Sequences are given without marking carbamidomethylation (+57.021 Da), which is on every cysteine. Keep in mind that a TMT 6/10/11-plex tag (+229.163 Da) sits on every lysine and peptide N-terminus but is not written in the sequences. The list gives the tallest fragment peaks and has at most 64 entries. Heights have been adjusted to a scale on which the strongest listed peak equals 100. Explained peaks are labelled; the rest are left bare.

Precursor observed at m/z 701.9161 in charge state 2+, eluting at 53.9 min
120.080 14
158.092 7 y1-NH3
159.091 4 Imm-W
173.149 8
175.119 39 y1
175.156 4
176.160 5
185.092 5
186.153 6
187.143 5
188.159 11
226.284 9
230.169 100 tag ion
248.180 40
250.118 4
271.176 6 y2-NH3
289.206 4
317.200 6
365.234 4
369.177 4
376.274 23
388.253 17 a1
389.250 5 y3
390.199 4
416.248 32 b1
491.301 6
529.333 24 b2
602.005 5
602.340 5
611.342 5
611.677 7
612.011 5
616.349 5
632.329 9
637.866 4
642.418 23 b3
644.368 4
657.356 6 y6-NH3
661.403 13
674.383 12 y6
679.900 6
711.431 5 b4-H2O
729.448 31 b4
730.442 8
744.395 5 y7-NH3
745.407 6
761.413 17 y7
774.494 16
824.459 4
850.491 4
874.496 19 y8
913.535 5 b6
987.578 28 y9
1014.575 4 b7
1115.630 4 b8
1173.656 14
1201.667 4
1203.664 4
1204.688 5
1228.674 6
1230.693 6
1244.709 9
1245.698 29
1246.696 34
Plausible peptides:
1) WLLSPSTTLR (prob. 99%)
Elemental formula: C62[13C]4H108N15[15N]O17
Mass error: -0.5 ppm
Cleavages seen: 8 of 9
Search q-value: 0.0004
Neutral mass: 1401.818 Da
Order taken from the database: P5-S6

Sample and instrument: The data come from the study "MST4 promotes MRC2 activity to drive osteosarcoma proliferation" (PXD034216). The biological source of the sample is Homo sapiens. Recorded for this sample: strain: SaOS-2; material: osteosarcoma cells; tmt mix: MST4 overexpression and empty vector control, three replicates each. The peptides result from digestion with trypsin. Spectra from Orbitrap Fusion, fragmentation method HCD.